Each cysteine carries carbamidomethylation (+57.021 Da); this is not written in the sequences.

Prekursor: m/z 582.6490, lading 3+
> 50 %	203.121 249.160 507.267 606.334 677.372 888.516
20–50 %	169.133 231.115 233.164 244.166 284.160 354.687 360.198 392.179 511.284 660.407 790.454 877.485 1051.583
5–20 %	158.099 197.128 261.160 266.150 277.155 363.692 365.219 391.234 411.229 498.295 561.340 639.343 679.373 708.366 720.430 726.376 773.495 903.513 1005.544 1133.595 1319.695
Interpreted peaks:
m/z 169.13: int VP-CO
m/z 197.13: int VP
m/z 203.12: a2
m/z 231.12: b2
m/z 266.15: int PVS-H2O
m/z 284.16: int PVS
m/z 360.20: y3
m/z 507.27: y4
m/z 511.28: int PVSVQ
m/z 606.33: y5
m/z 639.34: int PVSVQQ
m/z 677.37: y6
m/z 790.45: y7
m/z 877.49: y8
m/z 1005.54: y9
m/z 1133.60: y10
m/z 1319.70: y12
Suggested sequence: MVPVSVQQSLAVFGQR, 99%
PTMs: none; Elemental formula: C77H128N22O22S; Explained intensity: 54%; Precursor neutral mass: 1744.925 Da; Stretches of unproven order: M1-V2, P3-V4, S5-V6, G14-R16
Probable second peptide in the scan: LYDIVAVFPK (2+, m/z 582.84): y2 244.17, b2 277.16, y3 391.23, b3 392.18, y5 561.34, y6 660.41, y8 888.52, y9 1051.58

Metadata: Origin (species): Cricetulus griseus. Sample details: strain: CHO-K1 (monoclonal antibody producing); material: cells; medium: SFM-II; treatment: 37 °C (no shift). Digestion of the proteins employed trypsin. Setup: Orbitrap Eclipse, HCD.